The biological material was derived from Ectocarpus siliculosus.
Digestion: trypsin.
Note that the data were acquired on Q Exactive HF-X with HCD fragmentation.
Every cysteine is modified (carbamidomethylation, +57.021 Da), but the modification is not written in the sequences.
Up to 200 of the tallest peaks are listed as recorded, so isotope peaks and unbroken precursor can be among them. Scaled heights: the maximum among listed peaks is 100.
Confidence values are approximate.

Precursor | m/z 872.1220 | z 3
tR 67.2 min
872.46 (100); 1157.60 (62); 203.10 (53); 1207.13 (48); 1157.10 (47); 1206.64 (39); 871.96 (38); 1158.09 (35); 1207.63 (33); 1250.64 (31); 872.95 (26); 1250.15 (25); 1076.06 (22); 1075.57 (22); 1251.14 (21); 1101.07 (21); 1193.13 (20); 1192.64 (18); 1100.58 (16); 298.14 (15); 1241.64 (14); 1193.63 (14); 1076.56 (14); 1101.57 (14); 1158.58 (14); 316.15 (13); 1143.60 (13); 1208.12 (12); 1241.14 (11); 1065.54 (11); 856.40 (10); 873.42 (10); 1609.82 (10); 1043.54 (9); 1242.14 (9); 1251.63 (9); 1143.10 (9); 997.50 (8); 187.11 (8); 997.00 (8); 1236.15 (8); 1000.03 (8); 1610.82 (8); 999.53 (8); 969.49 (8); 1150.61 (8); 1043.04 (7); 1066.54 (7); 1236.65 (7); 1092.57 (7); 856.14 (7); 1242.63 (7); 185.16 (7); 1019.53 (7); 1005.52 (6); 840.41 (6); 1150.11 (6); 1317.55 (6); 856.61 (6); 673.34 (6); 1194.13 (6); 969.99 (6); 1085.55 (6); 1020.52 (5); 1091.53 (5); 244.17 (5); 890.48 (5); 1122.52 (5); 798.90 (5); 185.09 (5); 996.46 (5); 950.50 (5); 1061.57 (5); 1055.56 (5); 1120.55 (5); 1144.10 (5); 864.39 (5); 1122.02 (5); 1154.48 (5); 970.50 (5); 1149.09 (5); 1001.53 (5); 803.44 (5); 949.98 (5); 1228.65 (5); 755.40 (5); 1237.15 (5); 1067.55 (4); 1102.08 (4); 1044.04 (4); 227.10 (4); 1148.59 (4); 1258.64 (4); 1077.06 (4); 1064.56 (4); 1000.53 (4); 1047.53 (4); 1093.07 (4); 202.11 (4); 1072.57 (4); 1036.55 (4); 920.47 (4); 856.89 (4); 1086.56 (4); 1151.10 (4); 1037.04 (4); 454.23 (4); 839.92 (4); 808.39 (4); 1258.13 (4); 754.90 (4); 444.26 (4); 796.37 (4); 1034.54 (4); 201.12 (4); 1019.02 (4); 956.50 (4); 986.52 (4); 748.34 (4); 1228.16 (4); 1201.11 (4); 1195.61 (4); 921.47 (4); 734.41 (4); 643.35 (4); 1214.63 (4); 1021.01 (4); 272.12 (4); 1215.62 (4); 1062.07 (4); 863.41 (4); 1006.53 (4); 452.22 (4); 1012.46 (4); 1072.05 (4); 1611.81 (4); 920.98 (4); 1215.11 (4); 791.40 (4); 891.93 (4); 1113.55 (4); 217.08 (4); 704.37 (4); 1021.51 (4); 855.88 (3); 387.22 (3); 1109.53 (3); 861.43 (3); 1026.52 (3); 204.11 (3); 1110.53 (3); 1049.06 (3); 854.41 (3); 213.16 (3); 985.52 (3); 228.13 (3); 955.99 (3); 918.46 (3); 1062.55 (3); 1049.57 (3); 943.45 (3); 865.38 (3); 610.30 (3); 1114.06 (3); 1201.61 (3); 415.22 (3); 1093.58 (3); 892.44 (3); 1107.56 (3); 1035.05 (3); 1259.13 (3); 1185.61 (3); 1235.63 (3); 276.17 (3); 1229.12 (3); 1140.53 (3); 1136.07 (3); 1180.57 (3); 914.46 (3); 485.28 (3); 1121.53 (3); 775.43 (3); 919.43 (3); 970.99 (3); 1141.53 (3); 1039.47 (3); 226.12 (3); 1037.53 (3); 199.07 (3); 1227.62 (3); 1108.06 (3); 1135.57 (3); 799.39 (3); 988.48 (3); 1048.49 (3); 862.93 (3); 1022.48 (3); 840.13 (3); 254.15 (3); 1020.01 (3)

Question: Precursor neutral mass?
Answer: 2613.344 Da, where the mass equals 3 times (m/z − 1.00728).

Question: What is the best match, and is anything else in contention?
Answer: VSEVGATNRPIQELN(+0.98)GRDVLYVSP
Confidence in the match: fairly high

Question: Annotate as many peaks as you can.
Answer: y2 203.10, y9 1005.52, y10 1120.55, y18++ 1036.55, y19++ 1072.05, y20++ 1100.58, y21++ 1150.11, y22++ 1214.63, y23++ 1258.13, b2 187.11, b3 316.15, b4 415.22, b9 914.46, b15 1609.82, b18++ 969.49, b19++ 1019.02, b20++ 1075.57, b21++ 1157.10, b22++ 1206.64, b23++ 1250.15, y2-H2O 185.09, y12-NH3++ 673.34, y16-NH3++ 920.47, b3-H2O 298.14, b5-H2O 454.23, b11-NH3 1107.56, b12-NH3 1235.63, b21-NH3++ 1148.59, b23-H2O++ 1241.14, a4 387.22, int. VL-CO 185.16, int. SE-H2O 199.07, int. VL 213.16, int. SE 217.08, int. VGA 228.13, y2 isotope 204.11, y16-NH3++ isotope 920.98, y16-NH3++ 2nd isotope 921.47, b18++ isotope 969.99, y9 isotope 1006.53, b19++ isotope 1019.53, b20++ isotope 1076.06, b20++ 2nd isotope 1076.56, b20++ 3rd isotope 1077.06, y20++ isotope 1101.07, y20++ 2nd isotope 1101.57, y20++ 3rd isotope 1102.08, b21-NH3++ isotope 1149.09, y21++ isotope 1150.61, y21++ 2nd isotope 1151.10, b21++ isotope 1157.60, b21++ 2nd isotope 1158.09, b21++ 3rd isotope 1158.58, b22++ isotope 1207.13, b22++ 2nd isotope 1207.63, b22++ 3rd isotope 1208.12, b23-H2O++ isotope 1241.64, b23-H2O++ 2nd isotope 1242.14, b23++ isotope 1250.64, b23++ 2nd isotope 1251.14, y23++ isotope 1258.64, y23++ 2nd isotope 1259.13, b15 isotope 1610.82, b15 2nd isotope 1611.81

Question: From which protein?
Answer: Carbonic anhydrase (Esi_0000_0144, D8LB10), residues 272 to 295.

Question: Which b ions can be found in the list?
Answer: b2, b3, b4, b9, b15, b18, b19, b20, b21, b22 and b23.